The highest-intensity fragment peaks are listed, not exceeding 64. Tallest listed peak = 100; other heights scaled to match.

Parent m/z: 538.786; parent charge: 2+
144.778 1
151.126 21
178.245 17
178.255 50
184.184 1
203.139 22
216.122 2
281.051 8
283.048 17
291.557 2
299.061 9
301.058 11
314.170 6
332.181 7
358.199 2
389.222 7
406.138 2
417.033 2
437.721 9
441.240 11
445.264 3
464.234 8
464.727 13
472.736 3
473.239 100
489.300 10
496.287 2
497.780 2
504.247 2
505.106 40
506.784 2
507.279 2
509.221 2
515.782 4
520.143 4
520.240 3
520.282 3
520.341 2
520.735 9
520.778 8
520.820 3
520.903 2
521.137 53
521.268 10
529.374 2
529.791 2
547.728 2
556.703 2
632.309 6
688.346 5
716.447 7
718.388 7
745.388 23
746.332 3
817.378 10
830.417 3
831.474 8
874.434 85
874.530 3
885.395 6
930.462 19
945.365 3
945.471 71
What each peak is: 203.139 (y2); 332.181 (y3); 445.264 (y4); 688.346 (y6); 389.222 (b3); 504.247 (b4); 632.309 (b5); 745.388 (b6); 874.434 (b7); 437.721 (b7++); 945.471 (b8); 473.239 (b8++); 314.170 (y3-H2O); 817.378 (y7-H2O); 930.462 (y8-H2O); 464.234 (b8-H2O++); 464.727 (b8-NH3++); 506.784 (precursor-CH4SO++)
Candidate sequences: {"KLM[+15.9949]DQLEAL": "99%"}
Modifications: oxidation on M3 | Elemental formula: C46H81N11O16S | Calculated mass: 1075.5583 Da | Explained intensity: 52% | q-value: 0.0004 | Neutral mass: 1075.557 Da | Order not fixed by the main ion series: K1-M3

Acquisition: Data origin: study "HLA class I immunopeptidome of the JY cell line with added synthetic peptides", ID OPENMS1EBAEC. Material from Homo sapiens was analysed. Recorded for this sample: strain: JY cell line. Protease: none. The peptide ions were fragmented by CID.